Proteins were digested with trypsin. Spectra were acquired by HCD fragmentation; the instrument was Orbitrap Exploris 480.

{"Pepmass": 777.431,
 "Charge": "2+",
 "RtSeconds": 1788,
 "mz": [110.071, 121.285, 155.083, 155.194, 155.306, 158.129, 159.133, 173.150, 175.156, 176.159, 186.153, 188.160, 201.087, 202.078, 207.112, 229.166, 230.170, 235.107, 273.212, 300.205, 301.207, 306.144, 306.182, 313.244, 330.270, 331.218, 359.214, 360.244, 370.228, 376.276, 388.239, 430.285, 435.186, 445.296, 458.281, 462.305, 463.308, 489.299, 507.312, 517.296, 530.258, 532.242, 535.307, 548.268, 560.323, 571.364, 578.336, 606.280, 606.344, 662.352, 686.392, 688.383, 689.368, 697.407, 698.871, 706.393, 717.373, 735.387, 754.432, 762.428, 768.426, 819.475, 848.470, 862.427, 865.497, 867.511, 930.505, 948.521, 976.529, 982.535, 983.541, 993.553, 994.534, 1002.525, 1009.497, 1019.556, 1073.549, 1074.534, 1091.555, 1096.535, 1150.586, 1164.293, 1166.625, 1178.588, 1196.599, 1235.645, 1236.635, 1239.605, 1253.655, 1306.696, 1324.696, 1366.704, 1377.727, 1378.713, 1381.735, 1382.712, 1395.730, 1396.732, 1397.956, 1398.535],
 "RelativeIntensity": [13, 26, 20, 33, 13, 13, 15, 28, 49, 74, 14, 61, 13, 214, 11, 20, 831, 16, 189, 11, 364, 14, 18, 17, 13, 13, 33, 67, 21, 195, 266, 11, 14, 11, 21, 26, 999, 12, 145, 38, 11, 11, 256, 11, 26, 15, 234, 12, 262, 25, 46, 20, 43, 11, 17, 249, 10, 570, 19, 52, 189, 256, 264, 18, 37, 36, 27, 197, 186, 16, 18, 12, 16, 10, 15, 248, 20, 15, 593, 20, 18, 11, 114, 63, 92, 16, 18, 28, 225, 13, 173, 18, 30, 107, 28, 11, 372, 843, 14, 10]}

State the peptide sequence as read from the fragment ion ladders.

The neutral mass calculated from the precursor m/z 777.431 and charge 2+ is 1552.847 Da.

y series, read from the C-terminus, beginning at water plus a proton (19.018):
y1 376.276: +357.258 = K(+229.16)
y2 463.308: +87.032 = S
y3 578.336: +115.028 = D
y4 706.393: +128.057 = Q
y5 819.475: +113.082 = L/I
y6 948.521: +129.046 = E
y7 1019.556: +71.035 = A
y8 1166.625: +147.069 = F
y9 1253.655: +87.030 = S
The whole peptide (MH+) lies 300.20 above the last y ion, matching A with the terminal +229.16

b series | from N-terminus | start H+ (1.007):
b1 301.207: +300.200 = A with the terminal +229.16
b2 388.239: +87.032 = S
b3 535.307: +147.068 = F
b4 606.344: +71.037 = A
b5 735.387: +129.043 = E
b6 848.470: +113.083 = L/I
b7 976.529: +128.059 = Q
b8 1091.555: +115.026 = D
b9 1178.588: +87.033 = S
From the final b ion to the full peptide (MH+, water subtracted): 357.26 = K(+229.16)

(tmt)-ASFAELQDSK(tmt) is the matched peptide, and its calculated mass is 1552.850 Da. The steps do not tell L from I, so the letters chosen there are not shown by the ladders.

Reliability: 0.99
Assigned peaks:
int. AE	201.087
int. SF-CO	207.112
tag ion	230.170
int. SF	235.107
a1	273.212
b1	301.207
int. SFA	306.144
a2	360.244
b2-H2O	370.228
y1	376.276
b2	388.239
int. SFAE	435.186
y2-H2O	445.296
y2	463.308
a3	507.312
b3-H2O	517.296
b3	535.307
y3-H2O	560.323
y3	578.336
b4	606.344
y4-H2O	688.383
y4-NH3	689.368
y4	706.393
b5-H2O	717.373
b5	735.387
p-H2O 2+	768.426
y5	819.475
b6	848.470
y6-H2O	930.505
y6	948.521
b7	976.529
y7-NH3	1002.525
y7	1019.556
b8-H2O	1073.549
b8-NH3	1074.534
b8	1091.555
a9	1150.586
y8	1166.625
b9	1178.588
y9-H2O	1235.645
y9-NH3	1236.635
y9	1253.655